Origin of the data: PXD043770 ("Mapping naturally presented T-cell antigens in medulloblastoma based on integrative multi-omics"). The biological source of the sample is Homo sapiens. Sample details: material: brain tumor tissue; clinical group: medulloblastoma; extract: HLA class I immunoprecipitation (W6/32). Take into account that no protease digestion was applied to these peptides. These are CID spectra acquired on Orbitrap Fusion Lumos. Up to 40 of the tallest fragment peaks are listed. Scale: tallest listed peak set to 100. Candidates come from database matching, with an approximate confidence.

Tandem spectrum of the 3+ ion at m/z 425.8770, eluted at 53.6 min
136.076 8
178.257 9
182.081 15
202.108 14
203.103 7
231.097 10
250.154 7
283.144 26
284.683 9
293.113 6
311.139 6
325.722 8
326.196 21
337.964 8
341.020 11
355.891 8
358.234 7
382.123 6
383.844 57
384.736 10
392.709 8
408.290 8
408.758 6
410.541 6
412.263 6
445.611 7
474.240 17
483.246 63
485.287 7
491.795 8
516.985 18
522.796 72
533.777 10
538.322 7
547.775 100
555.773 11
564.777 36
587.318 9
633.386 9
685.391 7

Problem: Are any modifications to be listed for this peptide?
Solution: No, none to report.

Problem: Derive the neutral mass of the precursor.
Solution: 1274.609 Da = 3 × (m/z − 1.00728).

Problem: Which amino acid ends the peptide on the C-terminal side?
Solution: Y (tyrosine).

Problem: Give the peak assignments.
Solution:
| m/z | ion |
|---|---|
| 182.081 | y1 |
| 564.777 | y8++ |
| 311.139 | b2 |
| 547.775 | b8++ |
| 293.113 | y2-H2O |
| 555.773 | y8-H2O++ |
| 283.144 | a2 |
| 136.076 | Imm-Y |

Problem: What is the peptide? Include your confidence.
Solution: {"FYIRTHFEY": "firm, 99%"}

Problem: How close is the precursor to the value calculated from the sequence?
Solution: Calculated m/z 425.8767 implies an error of +0.6 ppm.